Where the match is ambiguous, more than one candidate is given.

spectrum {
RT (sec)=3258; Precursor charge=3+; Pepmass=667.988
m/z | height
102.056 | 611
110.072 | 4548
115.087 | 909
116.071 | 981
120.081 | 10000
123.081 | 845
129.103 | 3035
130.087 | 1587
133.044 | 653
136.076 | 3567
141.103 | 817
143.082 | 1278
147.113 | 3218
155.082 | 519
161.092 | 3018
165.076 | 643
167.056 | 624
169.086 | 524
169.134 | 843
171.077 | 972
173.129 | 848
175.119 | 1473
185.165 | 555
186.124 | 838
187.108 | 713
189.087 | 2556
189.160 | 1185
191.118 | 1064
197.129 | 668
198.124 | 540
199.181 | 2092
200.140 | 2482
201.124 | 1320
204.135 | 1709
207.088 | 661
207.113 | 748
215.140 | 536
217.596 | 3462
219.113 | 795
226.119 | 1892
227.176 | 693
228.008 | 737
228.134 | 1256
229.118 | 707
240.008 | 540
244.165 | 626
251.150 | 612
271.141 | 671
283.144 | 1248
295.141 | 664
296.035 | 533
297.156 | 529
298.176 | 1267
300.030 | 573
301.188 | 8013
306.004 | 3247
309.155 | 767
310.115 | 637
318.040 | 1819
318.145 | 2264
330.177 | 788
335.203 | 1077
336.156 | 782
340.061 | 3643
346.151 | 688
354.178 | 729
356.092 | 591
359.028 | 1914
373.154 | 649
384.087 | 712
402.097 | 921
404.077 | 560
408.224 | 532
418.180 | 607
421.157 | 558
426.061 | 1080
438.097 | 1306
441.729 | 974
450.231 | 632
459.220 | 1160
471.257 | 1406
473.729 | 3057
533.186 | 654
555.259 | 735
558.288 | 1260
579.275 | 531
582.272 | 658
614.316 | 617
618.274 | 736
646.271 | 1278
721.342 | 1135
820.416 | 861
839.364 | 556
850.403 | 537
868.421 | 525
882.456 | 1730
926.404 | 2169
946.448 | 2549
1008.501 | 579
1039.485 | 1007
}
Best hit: TSFYSK(gg)EVPQM(ox)C(cam)IPGK (probable, 90%)
Modified residues: a diglycine remnant of ubiquitin on K6, oxidation on M11 and carbamidomethylation on C12; Formula: C87H136N22O28S2; Share of listed intensity explained: 45%; Backbone bonds with an ion: 7 of 15; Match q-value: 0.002; Protein's organism: Homo sapiens; Stretches of unproven order: T1-S2, Y4-V8, P9-Q10, M11-I13
Fragment annotation:
102.056 → immonium E
120.081 → immonium F
129.103 → y1-H2O
130.087 → y1-NH3
133.044 → immonium C(cam)
136.076 → immonium Y
147.113 → y1
161.092 → a2
171.077 → b2-H2O
186.124 → y2-H2O
187.108 → y2-NH3
189.087 → b2
204.135 → y2
301.188 → y3
318.145 → b3-H2O
336.156 → b3
373.154 → internal PQM(ox)
421.157 → internal M(ox)C(cam)I
441.729 → y8-CH4SO 2+
459.220 → internal SK(gg)E
471.257 → internal K(gg)EV
473.729 → y8 2+
533.186 → internal PQM(ox)C(cam)
558.288 → internal SK(gg)EV
579.275 → y10-NH3 2+
646.271 → internal PQM(ox)C(cam)I
721.342 → y6
882.456 → y8-CH4SO
946.448 → y8
1039.485 → b8-NH3

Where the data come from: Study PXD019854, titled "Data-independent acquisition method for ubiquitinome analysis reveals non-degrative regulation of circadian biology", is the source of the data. Taxon: Homo sapiens. The sample: strain: U2OS; material: cells; treatment: MG132 (proteasome inhibitor); dose: 10 µM; time: 4 h; medium: DMEM with 10% fetal bovine serum; extract: diGly (K-ε-GG) antibody enrichment; fraction: pool P1. Peptides were produced with trypsin as the protease. Acquisition: HCD on Q Exactive.